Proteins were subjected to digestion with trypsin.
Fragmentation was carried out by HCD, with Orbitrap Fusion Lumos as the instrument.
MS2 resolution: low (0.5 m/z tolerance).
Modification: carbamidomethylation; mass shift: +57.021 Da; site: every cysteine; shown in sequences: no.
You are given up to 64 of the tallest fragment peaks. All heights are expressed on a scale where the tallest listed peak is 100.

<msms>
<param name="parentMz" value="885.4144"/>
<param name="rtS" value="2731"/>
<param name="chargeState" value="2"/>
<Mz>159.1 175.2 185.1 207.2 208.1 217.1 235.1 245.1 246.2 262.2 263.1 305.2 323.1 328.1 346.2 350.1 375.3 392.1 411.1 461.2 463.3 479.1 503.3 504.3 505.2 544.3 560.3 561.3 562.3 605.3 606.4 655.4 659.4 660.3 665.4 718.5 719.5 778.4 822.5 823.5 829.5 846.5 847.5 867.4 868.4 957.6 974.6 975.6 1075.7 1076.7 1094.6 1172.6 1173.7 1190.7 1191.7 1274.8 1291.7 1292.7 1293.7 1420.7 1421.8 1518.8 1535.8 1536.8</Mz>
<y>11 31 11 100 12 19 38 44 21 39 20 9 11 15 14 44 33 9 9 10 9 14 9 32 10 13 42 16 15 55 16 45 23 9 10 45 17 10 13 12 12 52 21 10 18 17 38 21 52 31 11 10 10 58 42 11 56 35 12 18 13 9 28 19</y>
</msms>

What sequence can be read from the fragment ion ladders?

The neutral mass of the precursor (m/z 885.4144, 2+) is 1768.814 Da.

For the y series, read from the C-terminus and start from water plus a proton (19.018):
y1 175.2: +156.2 = R
y2 262.2: +87.0 = S
y3 375.3: +113.1 = L/I
y4 504.3: +129.0 = E
y5 605.3: +101.0 = T
y6 718.5: +113.2 = L/I
y7 846.5: +128.0 = K/Q
y8 974.6: +128.1 = K/Q
y9 1075.7: +101.1 = T
y10 1190.7: +115.0 = D
y11 1291.7: +101.0 = T
y12 1420.7: +129.0 = E
y13 1535.8: +115.1 = D
What remains between the final y ion and the whole peptide (MH+)? 234.0 = perhaps A + Y, or F + S, or H + P, or M(+15.99) + S (order unknown)

b ladder, read from the N-terminal end, beginning with a proton (1.007):
b2 235.1: +234.1 = perhaps A + Y, or F + S, or H + P, or M(+15.99) + S (order unknown)
b3 350.1: +115.0 = D

From these steps alone: [234.1]DETDT(K/Q)(K/Q)LTELSR. Read L as L or I.

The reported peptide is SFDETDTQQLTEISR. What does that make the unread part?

234.1 = SF (calculated 234.100)
Its calculated mass is 1768.812 Da, and the precursor gives 1768.814.

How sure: 99%
Matched peaks:
175.2 y_1
262.2 y_2
375.3 y_3
504.3 y_4
605.3 y_5
718.5 y_6
846.5 y_7
974.6 y_8
1075.7 y_9
1190.7 y_10
1291.7 y_11
1420.7 y_12
1535.8 y_13
235.1 b_2
350.1 b_3
829.5 y_7-17
957.6 y_8-17
1172.6 y_10-18
1274.8 y_11-17
1518.8 y_13-17
217.1 b_2-18
461.2 b_4-18
778.4 b_7-18
207.2 a_2
479.1 b_4 or y_8-18^2
505.2 y_4+i
606.4 y_5+i
719.5 y_6+i
847.5 y_7+i
975.6 y_8+i
1076.7 y_9+i
1191.7 y_10+i
1292.7 y_11+i
1421.8 y_12+i
1536.8 y_13+i